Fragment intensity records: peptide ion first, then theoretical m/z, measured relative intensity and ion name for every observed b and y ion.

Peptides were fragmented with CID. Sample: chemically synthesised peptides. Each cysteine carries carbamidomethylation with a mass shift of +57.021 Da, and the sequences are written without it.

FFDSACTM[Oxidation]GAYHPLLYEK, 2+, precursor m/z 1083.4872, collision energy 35
    410.171:3 b3
    439.219:18 y3
    497.203:2 b4
    552.303:12 y4
    567.303:2 y9²⁺
    568.240:6 b5
    595.814:2 y10²⁺
    665.387:6 y5
    669.332:1 y11²⁺
    702.771:2 b12²⁺
    719.855:2 y12²⁺
    728.271:4 b6
    762.440:100 y6
    799.871:9 y13²⁺
    807.839:1 b14²⁺
    829.319:3 b7
    835.389:7 y14²⁺
    864.381:2 b15²⁺
    878.905:45 y15²⁺
    899.499:28 y7
    936.419:20 y16²⁺
    945.913:1 b16²⁺
    976.354:9 b8
    1009.953:4 y17²⁺
    1010.434:9 b17²⁺
    1033.375:2 b9
    1062.562:29 y8
    1104.412:3 b10
    1133.599:8 y9
    1190.620:34 y10
    1267.476:7 b11
    1337.656:12 y11
    1404.535:49 b12
    1438.703:19 y12
    1501.588:2 b13
    1598.734:13 y13
    1614.672:10 b14
    1669.771:3 y14
    1727.756:14 b15
    1756.803:1 y15
    1890.819:5 b16

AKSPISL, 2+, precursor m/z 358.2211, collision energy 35
    132.102:17 y1
    200.139:47 b2
    219.134:62 y2
    287.171:3 b3
    292.674:4 b6²⁺
    332.218:3 y3
    384.224:1 b4
    429.271:6 y4
    497.308:55 b5
    516.303:100 y5
    584.340:31 b6
    644.398:2 y6

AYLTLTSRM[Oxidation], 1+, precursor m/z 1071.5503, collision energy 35
    409.186:2 y3
    449.239:3 b4
    510.234:1 y4
    562.324:6 b5
    623.318:2 y5
    663.371:10 b6
    724.366:2 y6
    750.403:4 b7
    837.450:4 y7
    906.504:100 b8

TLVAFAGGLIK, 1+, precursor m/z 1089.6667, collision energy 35
    373.281:9 y3
    385.245:4 b4
    430.302:22 y4
    487.324:67 y5
    532.313:7 b5
    558.361:58 y6
    603.350:9 b6
    660.372:9 b7
    705.429:64 y7
    717.393:55 b8
    776.466:75 y8
    830.477:100 b9
    875.535:40 y9
    943.561:44 b10
    988.619:5 y10